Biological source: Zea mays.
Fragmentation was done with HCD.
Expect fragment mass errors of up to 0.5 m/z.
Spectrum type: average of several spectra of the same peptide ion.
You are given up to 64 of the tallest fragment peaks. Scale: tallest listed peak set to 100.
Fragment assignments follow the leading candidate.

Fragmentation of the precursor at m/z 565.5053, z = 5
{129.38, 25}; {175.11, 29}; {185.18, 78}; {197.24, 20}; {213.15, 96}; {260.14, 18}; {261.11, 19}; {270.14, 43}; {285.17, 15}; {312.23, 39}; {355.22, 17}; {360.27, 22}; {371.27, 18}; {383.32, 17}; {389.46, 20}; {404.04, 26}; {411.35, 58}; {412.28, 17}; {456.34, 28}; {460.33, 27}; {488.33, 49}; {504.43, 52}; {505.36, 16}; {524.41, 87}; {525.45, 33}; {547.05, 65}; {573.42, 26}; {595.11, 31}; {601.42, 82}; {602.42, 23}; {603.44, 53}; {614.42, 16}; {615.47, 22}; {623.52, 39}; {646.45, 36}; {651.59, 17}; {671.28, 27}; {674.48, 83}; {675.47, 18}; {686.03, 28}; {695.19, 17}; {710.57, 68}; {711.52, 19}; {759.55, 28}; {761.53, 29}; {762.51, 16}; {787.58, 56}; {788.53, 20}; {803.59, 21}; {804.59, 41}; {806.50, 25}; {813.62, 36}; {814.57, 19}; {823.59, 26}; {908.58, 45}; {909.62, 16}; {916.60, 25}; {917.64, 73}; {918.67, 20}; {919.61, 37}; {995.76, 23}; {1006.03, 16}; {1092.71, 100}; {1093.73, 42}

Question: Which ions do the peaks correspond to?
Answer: y10 = 1092.71; y4 = 524.41; b5 = 601.42; y6 = 710.57; y10(2+) = 547.05; y3 = 411.35; y11(2+) = 603.44; b4 = 488.33; y10 13C = 1093.73; y5 = 623.52; y2 = 312.23; b7 = 813.62; y4 13C = 525.45; y1 = 175.11; a4 = 460.33; y7 = 823.59; a5 = 573.42; b5 13C = 602.42; y9 = 995.76; y6 13C = 711.52; b7 13C = 814.57; b2 = 260.14; b3-H2O = 371.27; y3 13C = 412.28; y18(2+) = 1006.03

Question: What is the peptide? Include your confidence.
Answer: KMEVLPDPSTVHFHLPGDLSVLVHR
Probability: 0.99

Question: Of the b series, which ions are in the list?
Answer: b2, b4, b5 and b7.

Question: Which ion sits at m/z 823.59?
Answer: m/z 823.59 is due to y7, that is, the last 7 residues (LSVLVHR), charge 1+.